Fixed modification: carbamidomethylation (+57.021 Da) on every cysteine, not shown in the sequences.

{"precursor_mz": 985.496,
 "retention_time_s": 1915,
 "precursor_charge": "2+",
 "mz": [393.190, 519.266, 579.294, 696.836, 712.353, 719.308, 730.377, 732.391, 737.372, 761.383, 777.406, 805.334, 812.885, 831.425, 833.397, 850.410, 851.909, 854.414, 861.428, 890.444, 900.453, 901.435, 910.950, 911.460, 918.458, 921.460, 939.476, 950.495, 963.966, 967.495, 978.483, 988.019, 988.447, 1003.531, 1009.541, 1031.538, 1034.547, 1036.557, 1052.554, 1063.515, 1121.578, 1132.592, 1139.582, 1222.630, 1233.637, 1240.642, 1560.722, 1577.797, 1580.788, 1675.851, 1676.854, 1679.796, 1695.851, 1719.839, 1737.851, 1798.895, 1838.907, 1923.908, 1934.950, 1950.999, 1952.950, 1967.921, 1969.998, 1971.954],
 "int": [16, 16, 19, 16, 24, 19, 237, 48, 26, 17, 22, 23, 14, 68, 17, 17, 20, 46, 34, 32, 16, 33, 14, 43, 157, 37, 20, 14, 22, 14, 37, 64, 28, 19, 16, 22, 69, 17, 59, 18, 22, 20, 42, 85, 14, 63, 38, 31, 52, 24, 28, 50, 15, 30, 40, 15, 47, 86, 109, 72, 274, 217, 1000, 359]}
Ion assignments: y7 (730.377) | y8 +T (831.425) | y9 +S (918.458) | y10 +I (1031.538) | y11 +T (1132.592) | y12 +T (1233.637) | b6 (737.372) | b8 +TT (939.476) | b9 +I (1052.554) | b10 +S (1139.582) | b11 +T (1240.642) | b16 (1737.851) | b17 +T (1838.907) | y7-18 (712.353) | y9-18 (900.453) | y9-17 (901.435) | y15-17^2 (777.406) | b8-18 (921.460) | b9-18 (1034.547) | b10-18 (1121.578) | b11-18 (1222.630) | b16-18 (1719.839) | b17-18^2 (910.950) | b17-17^2 (911.460) | prec (1969.998)
Sequence: NWVHSITTISTPNQGTTL
Estimated probability: 90%
Modified residues: none
Chemical formula: C86H136N24O29
Theoretical neutral mass: 1968.9905 Da
Bond coverage: 8 of 17
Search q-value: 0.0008
Specificity: one end was not made by the enzyme

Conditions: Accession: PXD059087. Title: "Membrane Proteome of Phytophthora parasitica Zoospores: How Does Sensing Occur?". The sample originates from Phytophthora nicotianae. Conditions of this sample: material: zoospore flagella membrane fraction; time: zoospore stage; medium: V8 liquid medium, then 2% water agar for 7 days, zoospores released in water; extract: membrane-enriched (Mem-PER), SDS-PAGE gel band in-gel tryptic digest. Digestion protease: trypsin. Mass spectrometer used: timsTOF Pro.